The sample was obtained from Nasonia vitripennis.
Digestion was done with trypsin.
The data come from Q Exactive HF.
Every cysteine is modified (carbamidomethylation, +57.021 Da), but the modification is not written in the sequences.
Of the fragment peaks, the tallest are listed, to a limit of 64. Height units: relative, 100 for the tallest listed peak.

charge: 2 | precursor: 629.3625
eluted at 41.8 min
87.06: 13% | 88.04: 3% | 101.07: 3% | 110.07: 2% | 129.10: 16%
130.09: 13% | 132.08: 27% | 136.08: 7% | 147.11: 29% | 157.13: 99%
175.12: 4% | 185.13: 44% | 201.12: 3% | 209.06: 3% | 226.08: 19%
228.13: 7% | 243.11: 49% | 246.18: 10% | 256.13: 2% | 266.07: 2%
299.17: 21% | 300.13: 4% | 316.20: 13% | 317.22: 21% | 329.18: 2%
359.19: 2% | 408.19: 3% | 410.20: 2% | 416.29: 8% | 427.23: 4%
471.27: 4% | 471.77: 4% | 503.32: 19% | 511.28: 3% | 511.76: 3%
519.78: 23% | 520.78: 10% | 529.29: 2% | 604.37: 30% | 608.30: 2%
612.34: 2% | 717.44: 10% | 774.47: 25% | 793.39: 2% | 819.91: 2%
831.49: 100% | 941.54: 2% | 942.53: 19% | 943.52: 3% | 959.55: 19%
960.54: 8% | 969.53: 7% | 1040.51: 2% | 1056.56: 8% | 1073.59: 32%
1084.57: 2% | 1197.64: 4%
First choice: AINQGGLTSVAVK
Confidence: high, 99%
Other candidates: none close
Chemical formula: C54H96N16O18 | Calculated mass: 1256.7089 Da | Precursor mass error: +1.3 ppm | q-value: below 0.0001 | Protein's organism: Nasonia vitripennis | Order taken from the database: A1-I2
Fragment matches: 87.06: immonium N | 101.07: immonium Q | 129.10: y1-H2O | 130.09: y1-NH3 | 147.11: y1 | 157.13: a2 | 185.13: b2 | 228.13: internal IN | 243.11: internal NQ | 246.18: y2 | 299.17: b3 | 300.13: internal NQG | 317.22: y3 | 329.18: internal GGLT | 359.19: internal GLTS | 410.20: b4-NH3 | 416.29: y4 | 427.23: b4 | 471.27: y10-H2O(2+) | 471.77: y10-H2O(2+) 13C | 503.32: y5 | 604.37: y6 | 717.44: y7 | 774.47: y8 | 831.49: y9 | 941.54: y10-H2O | 942.53: y10-NH3 | 959.55: y10 | 1056.56: y11-NH3 | 1073.59: y11